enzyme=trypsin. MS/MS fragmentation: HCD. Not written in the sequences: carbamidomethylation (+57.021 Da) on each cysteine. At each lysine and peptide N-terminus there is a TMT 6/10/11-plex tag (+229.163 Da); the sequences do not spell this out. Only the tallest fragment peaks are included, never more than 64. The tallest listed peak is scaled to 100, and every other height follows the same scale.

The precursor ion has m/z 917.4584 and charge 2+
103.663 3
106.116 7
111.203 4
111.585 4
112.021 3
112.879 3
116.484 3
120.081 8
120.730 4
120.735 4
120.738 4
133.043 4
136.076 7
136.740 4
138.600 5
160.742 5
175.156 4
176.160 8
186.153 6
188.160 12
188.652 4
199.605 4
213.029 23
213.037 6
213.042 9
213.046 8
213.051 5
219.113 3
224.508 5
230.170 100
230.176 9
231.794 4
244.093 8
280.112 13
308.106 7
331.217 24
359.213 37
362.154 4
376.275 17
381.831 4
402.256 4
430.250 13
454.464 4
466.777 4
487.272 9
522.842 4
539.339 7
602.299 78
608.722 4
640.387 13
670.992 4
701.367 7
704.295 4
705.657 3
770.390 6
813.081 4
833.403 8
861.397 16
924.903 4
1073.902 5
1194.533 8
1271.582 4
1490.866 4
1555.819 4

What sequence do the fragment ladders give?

The precursor at m/z 917.4584 with charge 2+ has a neutral mass of 1832.902 Da.

y series, read from the C-terminus, starting from water plus a proton (19.018):
y1 376.275: +357.257 = K(+229.16)
y2 539.339: +163.064 = Y
y3 640.387: +101.048 = T
How far from the last y ion to MH+? 1193.52 = a stretch that the mass alone does not identify

The b ladder begins at 1.007 (a proton) and is read from the N-terminus:
b1 359.213: +358.206 = E with the terminal +229.16
b2 430.250: +71.037 = A
b3 487.272: +57.022 = G
b4 602.299: +115.027 = D
b5 701.367: +99.068 = V
b6 861.397: +160.030 = C(+57.02)
b? 1194.533: +333.136 = a gap that may be F + W (this step gives no order)
The whole peptide (MH+ - H2O) lies 621.37 above the last b ion, matching a stretch that the mass alone does not identify

These steps get as far as EAGDVC{333.136}TYK, leaving the gaps open.

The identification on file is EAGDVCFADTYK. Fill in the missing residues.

333.136 Da is FAD, whose residues add up to 333.132.
Total: 1832.902 Da calculated, 1832.902 Da from the precursor.

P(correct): 99%
Identified fragments:
ion	m/z
imm. F	120.081
imm. C(cam)	133.043
imm. Y	136.076
internal-FA	219.113
cleaved tag	230.170
internal-AGD	244.093
internal-CF-CO	280.112
internal-CF	308.106
a1	331.217
b1	359.213
y1	376.275
a2	402.256
b2	430.250
b3	487.272
y2	539.339
b4	602.299
y3	640.387
b5	701.367
a6	833.403
b6	861.397
b9	1194.533